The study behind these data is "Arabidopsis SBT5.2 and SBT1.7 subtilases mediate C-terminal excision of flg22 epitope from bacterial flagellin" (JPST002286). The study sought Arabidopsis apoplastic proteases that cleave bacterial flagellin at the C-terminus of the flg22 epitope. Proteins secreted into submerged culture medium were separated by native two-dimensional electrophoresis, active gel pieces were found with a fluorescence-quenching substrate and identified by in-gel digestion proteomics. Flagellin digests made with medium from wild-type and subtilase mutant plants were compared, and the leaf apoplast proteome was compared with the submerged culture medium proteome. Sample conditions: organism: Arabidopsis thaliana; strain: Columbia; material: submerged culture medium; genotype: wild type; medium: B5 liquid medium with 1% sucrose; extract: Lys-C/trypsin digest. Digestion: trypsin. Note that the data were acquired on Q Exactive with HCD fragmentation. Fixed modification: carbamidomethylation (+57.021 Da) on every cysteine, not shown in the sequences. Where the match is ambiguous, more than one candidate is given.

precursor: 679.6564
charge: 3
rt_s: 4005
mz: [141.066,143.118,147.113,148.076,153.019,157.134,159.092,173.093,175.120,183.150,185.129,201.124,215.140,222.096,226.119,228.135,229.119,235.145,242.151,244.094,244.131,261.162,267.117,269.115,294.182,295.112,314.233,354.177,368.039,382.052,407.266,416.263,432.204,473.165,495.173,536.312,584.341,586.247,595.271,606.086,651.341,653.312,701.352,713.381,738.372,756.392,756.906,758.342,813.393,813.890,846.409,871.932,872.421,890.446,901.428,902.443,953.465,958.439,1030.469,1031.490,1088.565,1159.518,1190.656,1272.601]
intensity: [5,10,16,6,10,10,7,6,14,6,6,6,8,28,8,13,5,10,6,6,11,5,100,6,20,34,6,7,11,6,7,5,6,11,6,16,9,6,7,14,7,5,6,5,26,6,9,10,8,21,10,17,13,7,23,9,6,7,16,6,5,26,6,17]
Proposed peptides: {"MYVQDKIEEYSDEIFK": "99%"}
Mods: none
Chemical formula: C92H137N19O31S
Monoisotopic mass: 2035.9449 Da
Bonds covered: 12 of 15
Neutral mass: 2035.947 Da
Residues whose order the peaks leave open: V3-K6
Fragment assignments:
y1: 147.11
int. VQ: 228.14
int. QD: 244.09
int. DK: 244.13
int. IF: 261.16
a2: 267.12
y2: 294.18
b2: 295.11
y3: 407.27
int. EYSD: 495.17
y4: 536.31
y5: 651.34
y6: 738.37
y13-H2O(2+): 813.39
y13-NH3(2+): 813.89
y14(2+): 871.93
y7: 901.43
y15(2+): 953.47
y8: 1030.47
y9: 1159.52
y10: 1272.60